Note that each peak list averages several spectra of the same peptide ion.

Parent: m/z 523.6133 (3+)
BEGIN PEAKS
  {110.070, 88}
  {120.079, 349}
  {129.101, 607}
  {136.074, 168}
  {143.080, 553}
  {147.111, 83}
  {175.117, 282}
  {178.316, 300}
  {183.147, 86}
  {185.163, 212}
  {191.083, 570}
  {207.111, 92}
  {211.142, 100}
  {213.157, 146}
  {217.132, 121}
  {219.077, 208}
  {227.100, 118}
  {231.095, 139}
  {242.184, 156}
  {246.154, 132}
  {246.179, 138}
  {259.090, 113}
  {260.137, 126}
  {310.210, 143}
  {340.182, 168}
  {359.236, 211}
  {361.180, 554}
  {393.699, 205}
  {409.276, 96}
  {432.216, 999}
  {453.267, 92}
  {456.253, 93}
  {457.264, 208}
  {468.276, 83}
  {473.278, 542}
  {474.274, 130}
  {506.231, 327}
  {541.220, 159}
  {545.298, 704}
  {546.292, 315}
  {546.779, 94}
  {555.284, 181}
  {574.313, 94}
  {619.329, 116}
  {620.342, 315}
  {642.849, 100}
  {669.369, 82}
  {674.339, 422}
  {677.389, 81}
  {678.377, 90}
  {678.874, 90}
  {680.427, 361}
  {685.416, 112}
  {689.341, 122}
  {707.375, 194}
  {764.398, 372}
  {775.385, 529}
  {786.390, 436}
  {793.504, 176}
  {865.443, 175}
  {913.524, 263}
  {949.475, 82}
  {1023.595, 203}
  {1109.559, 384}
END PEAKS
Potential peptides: {"SMLKPFTGSFNLAR": "99%"}
Modifications: none | Chemical formula: C71H113N19O19S | Explained intensity: 30% | Residues the ladder does not order: S1-M2, P5-F6
Assigned peaks: 191.083 (a(2)) | 473.278 (y(4)) | 1109.559 (y(10)) | 764.398 (y(7)) | 120.079 (imm(F)) | 620.342 (y(5)) | 175.117 (y(1)) | 359.236 (y(3)) | 219.077 (b(2)) | 707.375 (y(6)) | 555.284 (y(10)++) | 865.443 (y(8)) | 246.154 (y(2)) | 474.274 (y(4) 13C) | 689.341 (b(13)-NH3++) | 619.329 (y(11)++) | 456.253 (y(4)-NH3) | 949.475 (b(9))

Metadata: Sample from Escherichia coli. Fragmentation by HCD.